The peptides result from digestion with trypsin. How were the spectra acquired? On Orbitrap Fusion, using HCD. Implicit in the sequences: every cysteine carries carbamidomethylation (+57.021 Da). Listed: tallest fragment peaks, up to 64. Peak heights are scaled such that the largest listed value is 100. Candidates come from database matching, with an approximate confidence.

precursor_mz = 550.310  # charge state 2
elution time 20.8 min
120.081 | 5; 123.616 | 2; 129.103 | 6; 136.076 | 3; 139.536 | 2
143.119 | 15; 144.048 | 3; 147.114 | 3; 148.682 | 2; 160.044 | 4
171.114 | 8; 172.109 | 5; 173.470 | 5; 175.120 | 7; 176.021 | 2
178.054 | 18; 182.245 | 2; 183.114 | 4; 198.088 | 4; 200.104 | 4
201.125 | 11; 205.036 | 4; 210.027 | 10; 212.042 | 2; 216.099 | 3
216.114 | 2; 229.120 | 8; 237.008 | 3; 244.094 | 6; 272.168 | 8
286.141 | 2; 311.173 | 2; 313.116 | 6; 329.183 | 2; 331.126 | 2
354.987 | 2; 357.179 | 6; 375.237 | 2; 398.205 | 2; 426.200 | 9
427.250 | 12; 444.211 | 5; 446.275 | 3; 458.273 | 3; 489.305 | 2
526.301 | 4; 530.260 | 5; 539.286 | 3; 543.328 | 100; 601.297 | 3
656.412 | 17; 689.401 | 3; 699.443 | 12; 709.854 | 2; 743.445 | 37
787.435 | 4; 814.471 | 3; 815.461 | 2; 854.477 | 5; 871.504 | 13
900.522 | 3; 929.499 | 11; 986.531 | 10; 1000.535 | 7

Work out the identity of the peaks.
175.120 = y1, 375.237 = y3, 446.275 = y4, 543.328 = y5, 272.168 = y5++, 656.412 = y6, 743.445 = y7, 871.504 = y8, 986.531 = y9, 229.120 = b2, 357.179 = b3, 444.211 = b4, 526.301 = y5-NH3, 854.477 = y8-NH3, 427.250 = y8-H2O++, 426.200 = b4-H2O, 539.286 = b5-H2O, 201.125 = a2, 329.183 = a3, 198.088 = internal QS-H2O, 216.099 = internal QS, 244.094 = internal DQ, 313.116 = internal DQS-H2O, 331.126 = internal DQS

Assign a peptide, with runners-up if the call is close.
LDQSLPASLR [99%]

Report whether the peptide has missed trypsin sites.
None present.

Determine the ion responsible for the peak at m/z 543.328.
The annotation at m/z 543.328 is y5, which stands for the last 5 residues (PASLR), charge 1+.

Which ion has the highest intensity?
m/z 543.328 is due to y5, that is, the last 5 residues (PASLR), charge 1+.

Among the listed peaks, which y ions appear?
y1, y3, y4, y5, y6, y7, y8 and y9.